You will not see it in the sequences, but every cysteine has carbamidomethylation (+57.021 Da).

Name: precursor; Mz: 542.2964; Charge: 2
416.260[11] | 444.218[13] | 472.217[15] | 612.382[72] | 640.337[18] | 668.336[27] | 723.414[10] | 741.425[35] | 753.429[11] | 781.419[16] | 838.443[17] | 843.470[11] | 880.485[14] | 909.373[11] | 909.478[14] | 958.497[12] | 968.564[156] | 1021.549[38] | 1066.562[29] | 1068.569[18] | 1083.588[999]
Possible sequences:
#1 DAREPVIGAR: 0.99
Mods: none; Molecular formula: C45H78N16O15; Monoisotopic mass: 1082.5833 Da; From protein: Chitinase domain-containing protein 1 (Chid1, Q922Q9); Residues: 311-320; Protein's organism: Mus musculus; Neutral mass: 1082.578 Da; Order not fixed by the main ion series: A2-R3, P5-V6
Peak labels: 416.26 y4; 444.22 a4; 472.22 b4; 612.38 y6; 640.34 a6; 668.34 b6; 723.41 y7-H2O; 741.43 y7; 753.43 a7; 781.42 b7; 838.44 b8; 909.48 b9; 968.56 y9; 1083.59 prec

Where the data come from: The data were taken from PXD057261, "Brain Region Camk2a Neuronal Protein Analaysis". Species: Mus musculus. Sample details: extract: BONCAT-labelled protein enrichment (DBCO beads). Proteins were digested with trypsin. Measured on timsTOF Pro.